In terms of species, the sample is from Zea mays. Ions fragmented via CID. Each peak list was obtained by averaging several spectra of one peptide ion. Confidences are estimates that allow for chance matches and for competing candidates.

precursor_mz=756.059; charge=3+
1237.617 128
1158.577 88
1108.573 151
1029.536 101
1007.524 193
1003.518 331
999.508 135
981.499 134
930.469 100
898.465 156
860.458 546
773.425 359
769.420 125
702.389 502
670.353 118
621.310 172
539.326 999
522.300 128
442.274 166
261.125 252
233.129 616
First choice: M(ox)IPTKPM(ox)VVETFSAYPPLGR
Certainty: near certain
PTMs: oxidation on M1 and oxidation on M7; Intensity explained: 90%; Bond coverage: 10 of 19; Residues whose order the peaks leave open: M1-I2, P3-V8, P17-R20
Matched peaks:
m/z 442.274: y4+
m/z 539.326: y5+
m/z 702.389: y6+
m/z 773.425: y7+
m/z 860.458: y8+
m/z 1007.524: y9+
m/z 1108.573: y10+
m/z 1237.617: y11+
m/z 1003.518: y18++
m/z 261.125: b2+
m/z 930.469: b8+
m/z 1029.536: b9+
m/z 1158.577: b10+
m/z 522.300: y5-NH3+
m/z 621.310: b11-H2O++
m/z 233.129: a2+
m/z 670.353: internal-PTKPM(ox)V